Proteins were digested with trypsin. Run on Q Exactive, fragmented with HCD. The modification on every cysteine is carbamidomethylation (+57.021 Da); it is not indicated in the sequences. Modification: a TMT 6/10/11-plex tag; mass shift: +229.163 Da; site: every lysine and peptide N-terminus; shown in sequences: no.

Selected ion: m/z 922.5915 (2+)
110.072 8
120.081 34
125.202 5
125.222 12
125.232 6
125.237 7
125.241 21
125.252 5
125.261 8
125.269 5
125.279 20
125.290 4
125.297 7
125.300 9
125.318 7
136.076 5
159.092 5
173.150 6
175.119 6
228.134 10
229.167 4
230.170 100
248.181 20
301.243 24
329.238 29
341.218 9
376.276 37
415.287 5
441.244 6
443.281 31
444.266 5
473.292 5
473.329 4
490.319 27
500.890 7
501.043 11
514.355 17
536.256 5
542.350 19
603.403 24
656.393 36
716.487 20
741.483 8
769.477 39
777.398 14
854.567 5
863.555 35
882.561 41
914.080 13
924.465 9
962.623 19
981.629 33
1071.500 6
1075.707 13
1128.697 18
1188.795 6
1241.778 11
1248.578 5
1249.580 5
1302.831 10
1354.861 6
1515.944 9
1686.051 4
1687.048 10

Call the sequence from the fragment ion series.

For precursor m/z 922.5915 and charge 2+: neutral mass 1843.168 Da.

Take water plus a proton (19.018) as the start and read the y series from the C-terminus:
y1 376.276: +357.258 = K(+229.16)
y2 490.319: +114.043 = N
y3 603.403: +113.084 = L/I
y4 716.487: +113.084 = L/I
y5 863.555: +147.068 = F
y6 962.623: +99.068 = V
y7 1075.707: +113.084 = L/I
y8 1188.795: +113.088 = L/I
y9 1302.831: +114.036 = N
y11 1515.944: +213.113 = a gap, perhaps G + R, or N + V
Intact peptide (MH+) less the final y ion: 328.23 = V with the terminal +229.16

b ladder as read from the N-terminus, with a proton (1.007) as the base:
b1 329.238: +328.231 = V with the terminal +229.16
b2 443.281: +114.043 = N
b3 542.350: +99.069 = V
b4 656.393: +114.043 = N
b5 769.477: +113.084 = L/I
b6 882.561: +113.084 = L/I
b7 981.629: +99.068 = V
b8 1128.697: +147.068 = F
b9 1241.778: +113.081 = L/I
b10 1354.861: +113.083 = L/I
Gap between the last b ion and the whole peptide (MH+, less water): 471.30 = a gap, perhaps K(+229.16) + N

The spectrum is assigned to VNVNLLVFLLNK, calculated mass 1843.170 Da. The masses do not tell L from I, so that choice is not read from the ladders.

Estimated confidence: 99%
Peak assignments: [(230.170, "cleaved tag"), (882.561, "b6"), (769.477, "b5"), (376.276, "y1"), (656.393, "b4"), (863.555, "y5"), (120.081, "imm(F)"), (981.629, "b7"), (443.281, "b2"), (329.238, "b1"), (490.319, "y2"), (301.243, "a1"), (603.403, "y3"), (716.487, "y4"), (962.623, "y6"), (542.350, "b3"), (1128.697, "b8"), (514.355, "a3"), (914.080, "prec-NH3++"), (1075.707, "y7"), (1241.778, "b9"), (228.134, "internal-NL"), (1302.831, "y9"), (1515.944, "y11"), (341.218, "internal-NLL"), (741.483, "a5"), (1354.861, "b10"), (1188.795, "y8"), (441.244, "internal-NVNL"), (854.567, "a6"), (473.292, "y2-NH3"), (415.287, "a2")]
Apparently also in the isolation window: VDFGEFM[+15.9949]VFVVGLSTACEAFHR (3+, m/z 921.79): y1 175.119, b2 444.266, b5 777.398, b6 924.465, b7 1071.500, y11 1248.578